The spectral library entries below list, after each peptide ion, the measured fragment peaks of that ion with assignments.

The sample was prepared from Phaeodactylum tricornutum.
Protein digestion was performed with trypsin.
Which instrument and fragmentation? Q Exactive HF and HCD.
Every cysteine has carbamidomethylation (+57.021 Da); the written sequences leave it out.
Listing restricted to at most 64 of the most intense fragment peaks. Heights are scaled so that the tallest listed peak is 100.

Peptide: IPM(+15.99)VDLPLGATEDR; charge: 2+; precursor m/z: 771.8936
102.055|6.0 = imm. E / 110.072|5.7 / 120.081|42.3
127.087|5.6 / 129.102|25.8 / 130.087|7.1
136.076|100.0 / 147.112|20.6 / 153.102|4.8
155.082|4.4 / 158.092|4.5 = y(1)-NH3 / 159.112|7.7
171.113|4.6 / 173.128|5.3 / 175.119|50.3 = y(1)
181.097|7.9 / 183.149|13.7 = a(2) / 192.102|31.9
197.127|4.8 / 211.144|13.9 = b(2) / 215.140|7.2
217.082|13.2 / 227.065|5.4 / 227.103|4.7
235.107|6.1 / 237.123|20.5 / 243.136|4.0
244.165|12.5 / 245.096|26.7 / 247.108|16.3
265.117|4.0 / 280.165|4.2 / 282.179|4.5
290.147|7.1 = y(2) / 292.126|3.9 / 302.179|4.3
362.137|23.7 = int(M(+15.99)VD) / 364.147|5.4 / 380.145|18.4
395.191|6.5 / 443.705|5.8 / 459.189|14.0 = int(PM(+15.99)VD)
508.272|4.0 / 572.276|4.3 = b(5) / 648.299|4.7 = y(6)
666.159|4.1 / 715.359|4.2 = y(13)^2 / 755.413|17.6
781.385|4.1 / 798.421|7.4 / 826.445|4.3
858.427|62.2 = y(8) / 870.448|12.2 / 896.434|4.0
914.442|4.0 / 971.506|35.7 = y(9) / 982.512|3.9
997.470|4.3 / 1086.528|7.5 = y(10) / 1118.557|4.8
1185.593|16.9 = y(11) / 1233.576|15.3 / 1234.596|8.0
1268.630|4.2
Assignment confidence: near certain

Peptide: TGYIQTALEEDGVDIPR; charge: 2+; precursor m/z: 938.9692
101.071|6.9 = imm. Q / 102.056|3.0 = imm. E / 120.081|6.6
129.066|3.7 / 129.103|10.4 / 136.076|100.0 = imm. Y
136.088|2.9 / 147.113|9.4 / 159.076|3.6 = b(2)
173.129|9.5 / 175.119|24.4 = y(1) / 199.180|2.9
201.124|32.1 / 212.103|7.4 = int(QT-H2O) / 213.086|2.7
215.139|4.0 = int(LE-CO) / 217.134|3.5 / 229.118|18.9
230.113|7.4 = int(QT) / 240.097|22.9 / 242.150|9.1 = int(IQ)
243.133|3.3 = int(LE) / 244.166|4.2 / 245.129|8.4
248.160|15.5 / 249.160|8.9 / 255.145|10.7 = y(2)-NH3
257.125|3.5 / 258.109|9.5 / 272.171|34.9 = y(2)
277.118|7.9 / 302.184|3.0 / 322.139|66.5 = b(3)
342.202|2.9 / 355.209|9.8 / 358.161|7.5
358.213|10.4 / 361.243|7.5 / 369.140|3.2
385.255|45.1 = y(3) / 407.229|6.9 = a(4) / 419.206|9.8
435.225|6.7 = b(4) / 458.236|10.4 / 474.330|9.3
500.282|7.5 = y(4) / 589.355|2.7 / 656.373|49.5 = y(6)
736.417|3.3 / 771.398|10.8 = y(7) / 882.430|3.4 = y(8)-H2O
900.446|14.5 = y(8) / 929.389|2.7 / 1011.475|2.7 = y(9)-H2O
1029.489|22.6 = y(9) / 1065.546|4.0 / 1136.590|11.4
1142.572|27.0 = y(10) / 1144.557|2.9 / 1213.607|27.5 = y(11)
1265.628|4.2 / 1314.649|29.0 = y(12) / 1425.684|12.8 = y(13)-NH3
1442.702|14.8 = y(13)
Assignment confidence: near certain